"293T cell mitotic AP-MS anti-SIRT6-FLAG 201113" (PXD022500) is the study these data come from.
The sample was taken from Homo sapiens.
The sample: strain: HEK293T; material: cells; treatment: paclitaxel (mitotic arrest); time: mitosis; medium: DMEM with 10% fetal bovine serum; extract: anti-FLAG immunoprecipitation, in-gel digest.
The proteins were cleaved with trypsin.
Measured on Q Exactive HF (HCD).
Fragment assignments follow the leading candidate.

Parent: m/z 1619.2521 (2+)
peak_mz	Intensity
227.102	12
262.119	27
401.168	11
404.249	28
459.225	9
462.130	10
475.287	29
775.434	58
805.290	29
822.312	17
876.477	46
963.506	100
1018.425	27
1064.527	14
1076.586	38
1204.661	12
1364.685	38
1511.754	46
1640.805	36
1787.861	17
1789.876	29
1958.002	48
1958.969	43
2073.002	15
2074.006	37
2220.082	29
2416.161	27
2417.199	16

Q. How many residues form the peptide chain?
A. It has 30 residues.

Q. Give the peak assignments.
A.
y4+ 404.249
y5+ +A 475.287
y9+ 775.434
y10+ +T 876.477
y11+ +S 963.506
y12+ +L 1076.586
y13+ +Q 1204.661
y14+ +C(cam) 1364.685
y15+ +F 1511.754
y16+ +E 1640.805
y17+ +F 1787.861
y19+ +GL 1958.002
y20+ +D 2073.002
y21+ +F 2220.082
y23+ +PV 2416.161
b2+ +FN 262.119
b7+ 822.312
b9+ +PV 1018.425
b7-NH3+ 805.290
int. VGED 401.168
int. PVFD 459.225
int. GEDC(cam) 462.130
y20+ M+1 2074.006

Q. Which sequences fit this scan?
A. FNVGEDC(cam)PVFDGLFEFC(cam)QLSTGGSVASAVK
Reliability: 99%
Could also be: nothing close